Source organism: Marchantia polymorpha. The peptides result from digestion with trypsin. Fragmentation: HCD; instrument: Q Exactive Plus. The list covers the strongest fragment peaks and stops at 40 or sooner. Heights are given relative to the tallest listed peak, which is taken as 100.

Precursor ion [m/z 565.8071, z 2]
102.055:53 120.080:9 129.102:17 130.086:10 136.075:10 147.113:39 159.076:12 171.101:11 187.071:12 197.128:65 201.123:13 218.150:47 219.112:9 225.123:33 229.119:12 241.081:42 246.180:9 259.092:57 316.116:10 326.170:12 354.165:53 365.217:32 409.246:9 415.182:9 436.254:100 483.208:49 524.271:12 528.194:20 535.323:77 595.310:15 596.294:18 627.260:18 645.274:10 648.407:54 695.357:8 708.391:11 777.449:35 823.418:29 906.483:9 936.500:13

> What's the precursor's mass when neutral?
From (m/z − 1.00728) × 2 we get 1129.600 Da.

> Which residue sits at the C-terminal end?
K, that is, lysine.

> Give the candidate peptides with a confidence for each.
{"(-17.03)-QLEELVAFAK": "very strong, 99%"}

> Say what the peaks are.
{"147.113": "y1", "218.150": "y2", "365.217": "y3", "436.254": "y4", "535.323": "y5", "648.407": "y6", "777.449": "y7", "906.483": "y8", "225.123": "b2", "354.165": "b3", "483.208": "b4", "596.294": "b5", "695.357": "b6", "129.102": "y1-H2O", "130.086": "y1-NH3", "201.123": "y2-NH3", "197.128": "a2", "326.170": "a3", "219.112": "int AF", "241.081": "int EE-H2O", "259.092": "int EE", "102.055": "immonium E", "120.080": "immonium F"}

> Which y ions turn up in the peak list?
y1, y2, y3, y4, y5, y6, y7 and y8.

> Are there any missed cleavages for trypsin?
No missed cleavages.

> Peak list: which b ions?
b2, b3, b4, b5 and b6.